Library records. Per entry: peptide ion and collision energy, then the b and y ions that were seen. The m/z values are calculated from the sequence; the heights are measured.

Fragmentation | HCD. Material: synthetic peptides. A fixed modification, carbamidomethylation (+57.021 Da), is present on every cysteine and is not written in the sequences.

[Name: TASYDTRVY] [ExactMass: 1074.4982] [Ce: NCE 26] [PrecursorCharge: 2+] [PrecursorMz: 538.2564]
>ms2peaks
903.421,100 "y7"; 173.092,39 "b2"; 653.325,32 "y5"; 816.389,24 "y6"; 538.298,22 "y4"; 260.124,9 "b3"; 974.458,6 "y8"; 182.081,5 "y1"; 452.214,4 "y7 2+"; 795.363,3 "b7";
894.432,3 "b8"; 281.150,2 "y2"; 398.185,2 "b7 2+"; 408.698,2 "y6 2+"; 437.251,2 "y3"; 447.719,1 "b8 2+"

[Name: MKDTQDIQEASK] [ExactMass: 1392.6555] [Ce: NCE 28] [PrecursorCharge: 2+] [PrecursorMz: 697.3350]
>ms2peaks
1134.527,100 "y10"; 631.815,58 "y11 2+"; 260.143,42 "b2"; 790.394,32 "y7"; 1019.500,32 "y9"; 234.145,26 "y2"; 375.170,26 "b3"; 675.367,26 "y6"; 305.182,21 "y3"; 562.283,21 "y5";
918.453,21 "y8"; 434.225,16 "y4"; 719.303,16 "b6"; 147.113,11 "y1"; 476.217,11 "b4"; 604.276,11 "b5"; 832.387,11 "b7"; 1160.525,11 "b10"; 545.248,5 "b9 2+"; 960.445,5 "b8";
1089.488,5 "b9"; 1247.557,5 "b11"; 1262.622,5 "y11"

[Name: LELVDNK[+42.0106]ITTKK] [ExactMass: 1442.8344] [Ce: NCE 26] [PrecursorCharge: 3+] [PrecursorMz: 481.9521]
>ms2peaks
601.361,100 "y10 2+"; 665.882,38 "y11 2+"; 243.134,29 "b2"; 544.819,26 "y9 2+"; 989.563,14 "y8"; 495.285,13 "y8 2+"; 477.303,9 "y4"; 437.771,6 "y7 2+"; 590.387,6 "y5"; 147.113,3 "y1";
874.536,3 "y7"; 1088.631,3 "y9"; 356.218,2 "b3"; 376.255,2 "y3"; 760.493,1 "y6"